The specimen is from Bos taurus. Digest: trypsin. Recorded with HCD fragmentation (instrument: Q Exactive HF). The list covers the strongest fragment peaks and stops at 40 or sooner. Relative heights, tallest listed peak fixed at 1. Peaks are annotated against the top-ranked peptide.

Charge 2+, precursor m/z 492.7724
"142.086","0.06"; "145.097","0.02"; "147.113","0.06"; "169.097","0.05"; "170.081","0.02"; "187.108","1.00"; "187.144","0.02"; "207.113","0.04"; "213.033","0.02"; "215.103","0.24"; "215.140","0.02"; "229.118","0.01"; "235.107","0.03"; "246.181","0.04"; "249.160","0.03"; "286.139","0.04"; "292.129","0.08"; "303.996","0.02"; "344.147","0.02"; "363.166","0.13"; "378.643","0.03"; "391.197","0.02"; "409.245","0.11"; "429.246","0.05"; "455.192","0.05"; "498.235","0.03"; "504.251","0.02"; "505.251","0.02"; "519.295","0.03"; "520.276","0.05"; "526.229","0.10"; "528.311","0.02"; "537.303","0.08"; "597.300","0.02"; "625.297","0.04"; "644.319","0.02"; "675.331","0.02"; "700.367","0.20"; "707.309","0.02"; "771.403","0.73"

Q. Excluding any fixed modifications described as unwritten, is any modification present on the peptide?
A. None to report.

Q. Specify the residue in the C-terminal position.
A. K (lysine).

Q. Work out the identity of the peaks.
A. 147.113 -> y1+ +K; 429.246 -> y4+ +PQG; 528.311 -> y5+ +V; 229.118 -> b2+ +LD; 344.147 -> b3+ +D; 187.108 -> y2-NH3+

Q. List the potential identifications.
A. {"LDDIVPQGK": "confident, 99%"}
Probable second peptide in the scan: DVAYQYVK (2+), giving 215.103 -> b2+; 246.181 -> y2+; 286.139 -> b3+; 409.245 -> y3+; 537.303 -> y4+; 700.367 -> y5+; 771.403 -> y6+